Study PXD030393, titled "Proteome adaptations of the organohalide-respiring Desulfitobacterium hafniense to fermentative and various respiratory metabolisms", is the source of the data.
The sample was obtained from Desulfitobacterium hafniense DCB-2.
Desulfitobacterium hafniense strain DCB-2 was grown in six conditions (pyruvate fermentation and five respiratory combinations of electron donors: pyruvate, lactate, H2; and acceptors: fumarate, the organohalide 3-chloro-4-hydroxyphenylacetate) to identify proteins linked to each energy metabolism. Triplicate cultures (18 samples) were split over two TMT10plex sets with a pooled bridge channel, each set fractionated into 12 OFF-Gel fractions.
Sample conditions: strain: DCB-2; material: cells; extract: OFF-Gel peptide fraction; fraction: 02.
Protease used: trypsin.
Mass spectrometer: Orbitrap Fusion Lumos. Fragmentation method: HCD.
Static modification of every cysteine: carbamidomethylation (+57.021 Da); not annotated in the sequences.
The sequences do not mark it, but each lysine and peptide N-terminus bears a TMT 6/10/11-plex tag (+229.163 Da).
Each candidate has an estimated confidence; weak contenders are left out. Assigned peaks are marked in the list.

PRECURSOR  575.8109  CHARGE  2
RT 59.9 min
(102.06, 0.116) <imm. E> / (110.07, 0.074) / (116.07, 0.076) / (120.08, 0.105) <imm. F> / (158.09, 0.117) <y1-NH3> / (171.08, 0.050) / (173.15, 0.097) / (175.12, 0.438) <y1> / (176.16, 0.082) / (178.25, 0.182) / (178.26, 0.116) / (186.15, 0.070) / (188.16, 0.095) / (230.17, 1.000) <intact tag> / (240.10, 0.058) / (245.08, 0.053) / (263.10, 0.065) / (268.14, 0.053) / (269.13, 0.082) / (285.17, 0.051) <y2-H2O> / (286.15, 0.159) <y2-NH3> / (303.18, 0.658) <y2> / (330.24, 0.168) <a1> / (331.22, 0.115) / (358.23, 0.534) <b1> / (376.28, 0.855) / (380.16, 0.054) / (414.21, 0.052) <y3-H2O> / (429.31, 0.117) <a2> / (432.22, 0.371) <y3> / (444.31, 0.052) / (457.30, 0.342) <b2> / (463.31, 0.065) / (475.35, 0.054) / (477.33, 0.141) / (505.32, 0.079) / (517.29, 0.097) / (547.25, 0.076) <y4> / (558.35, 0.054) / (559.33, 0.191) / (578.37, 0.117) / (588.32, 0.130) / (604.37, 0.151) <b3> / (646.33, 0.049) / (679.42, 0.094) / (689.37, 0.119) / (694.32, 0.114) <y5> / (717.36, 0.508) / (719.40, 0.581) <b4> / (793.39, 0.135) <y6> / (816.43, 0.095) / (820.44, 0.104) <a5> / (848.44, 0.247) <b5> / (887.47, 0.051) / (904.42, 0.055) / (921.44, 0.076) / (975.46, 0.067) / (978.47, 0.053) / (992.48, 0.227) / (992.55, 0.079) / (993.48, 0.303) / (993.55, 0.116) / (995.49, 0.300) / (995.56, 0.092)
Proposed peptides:
- QVFDEQR: 0.99
Mods: only the fixed ones; Chemical formula: C47[13C]4H80N13[15N]O16; Matched intensity: 51%; Organism: Desulfitobacterium hafniense; Specificity: one end was not made by the enzyme